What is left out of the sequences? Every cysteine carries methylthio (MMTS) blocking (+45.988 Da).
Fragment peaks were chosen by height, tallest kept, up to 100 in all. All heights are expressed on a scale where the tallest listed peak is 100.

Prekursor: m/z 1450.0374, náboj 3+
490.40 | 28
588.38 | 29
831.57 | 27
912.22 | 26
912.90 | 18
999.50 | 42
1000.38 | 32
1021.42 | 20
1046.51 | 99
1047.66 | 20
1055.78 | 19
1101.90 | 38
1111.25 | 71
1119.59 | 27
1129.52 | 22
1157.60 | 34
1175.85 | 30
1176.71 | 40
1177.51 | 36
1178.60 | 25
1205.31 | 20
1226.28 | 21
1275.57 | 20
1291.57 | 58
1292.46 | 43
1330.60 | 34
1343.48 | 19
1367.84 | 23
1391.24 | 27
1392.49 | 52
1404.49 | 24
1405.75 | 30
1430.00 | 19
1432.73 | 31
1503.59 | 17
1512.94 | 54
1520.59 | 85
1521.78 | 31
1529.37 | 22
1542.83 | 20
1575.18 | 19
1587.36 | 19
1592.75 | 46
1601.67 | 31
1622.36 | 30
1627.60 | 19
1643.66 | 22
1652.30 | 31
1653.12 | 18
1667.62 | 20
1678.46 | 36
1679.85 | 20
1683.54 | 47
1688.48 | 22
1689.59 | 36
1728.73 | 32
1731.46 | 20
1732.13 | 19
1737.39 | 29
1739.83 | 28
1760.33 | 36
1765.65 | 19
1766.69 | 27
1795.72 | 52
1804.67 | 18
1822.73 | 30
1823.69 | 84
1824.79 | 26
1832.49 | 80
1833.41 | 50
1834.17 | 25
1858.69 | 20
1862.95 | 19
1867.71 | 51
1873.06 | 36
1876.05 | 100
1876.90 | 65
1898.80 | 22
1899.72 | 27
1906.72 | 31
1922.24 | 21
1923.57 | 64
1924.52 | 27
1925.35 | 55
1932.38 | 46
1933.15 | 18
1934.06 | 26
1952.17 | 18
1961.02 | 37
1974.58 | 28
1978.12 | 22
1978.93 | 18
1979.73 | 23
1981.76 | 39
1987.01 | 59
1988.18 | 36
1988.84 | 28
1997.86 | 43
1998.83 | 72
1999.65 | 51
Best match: AANEVISGQLYEEHFPLVIWQTGSGTQTNMNTNEVISNR
Reliability: 0.99
Calculated monoisotopic mass: 4347.0866 Da | Share of listed intensity explained: 43% | Backbone bonds with an ion: 23 of 38 | Protein match: fumarate hydratase (BEMITA_LOCUS5487, A0A7S5HFZ5) | Location: 114-152 | Organism: Bemisia tabaci | Residues whose order the peaks leave open: A1-E4, G8-Q9, H14-F15, P16-L17, W20-T22, G25-T26, N29-M30, N31-T32, N33-E34, V35-I36, S37-R39
Marked peaks: 588.38 y5, 831.57 y7, 999.50 b18++, 1046.51 y9, 1047.66 y9 iso1, 1055.78 b19++, 1119.59 y20++, 1129.52 b11-NH3, 1175.85 y21++, 1275.57 b12, 1291.57 y11, 1292.46 y11 iso1, 1330.60 y24++, 1392.49 y12, 1404.49 b13, 1405.75 b26-H2O++, 1503.59 y13-NH3, 1520.59 y13, 1521.78 y13 iso1, 1529.37 b28++, 1601.67 y28++, 1678.46 y15, 1683.54 y29++, 1688.48 b15, 1739.83 y30++, 1765.65 y16, 1804.67 y17-H2O, 1822.73 y17, 1832.49 y32++, 1876.05 y33++, 1898.80 b17, 1899.72 b17 iso1, 1923.57 y18 or y34-H2O++, 1932.38 y34++, 1978.12 b36-H2O++, 1979.73 b18-H2O, 1981.76 y35++, 1987.01 b36++, 1997.86 b18

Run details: This one is from Bemisia tabaci. Digest: trypsin. These spectra were measured on LTQ Orbitrap Velos. The fragment scans are low resolution (about ±0.5 m/z).